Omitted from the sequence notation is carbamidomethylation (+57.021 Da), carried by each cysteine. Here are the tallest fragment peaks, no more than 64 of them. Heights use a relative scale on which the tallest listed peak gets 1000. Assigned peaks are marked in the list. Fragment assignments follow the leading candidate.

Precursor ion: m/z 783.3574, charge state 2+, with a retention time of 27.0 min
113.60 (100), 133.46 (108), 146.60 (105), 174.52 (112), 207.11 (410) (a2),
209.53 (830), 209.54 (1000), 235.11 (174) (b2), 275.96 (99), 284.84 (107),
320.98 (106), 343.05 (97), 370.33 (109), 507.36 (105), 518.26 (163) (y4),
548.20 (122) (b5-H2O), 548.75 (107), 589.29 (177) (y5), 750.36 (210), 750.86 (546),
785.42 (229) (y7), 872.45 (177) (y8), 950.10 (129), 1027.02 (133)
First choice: SFTDDQSPVAEQNK
Probability: 90%
Also possible: none
Modified residues: none | Chemical formula: C65H100N18O27 | Monoisotopic mass: 1564.7005 Da | Error: -0.2 ppm | Matched intensity: 27% | Backbone bonds with an ion: 5 of 13 | From protein: Transcription termination/antitermination protein NusG (nusG, P36265) | Protein positions: 2-15 | Order not fixed by the main ion series: S1-F2, T3-Q6, P8-V9, E11-K14

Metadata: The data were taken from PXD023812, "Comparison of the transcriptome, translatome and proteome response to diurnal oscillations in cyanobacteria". The sample analysed here came from Synechocystis sp. PCC 6803 substr. GT-I. Sample conditions: strain: PCC 6803 substrain GT-I; material: cells; medium: BG-11; setting: turbidostat photobioreactor, artificial day-night light regime, 7% CO2. Protease for the digest: trypsin. Fragment spectra were generated by HCD and measured on Q Exactive HF.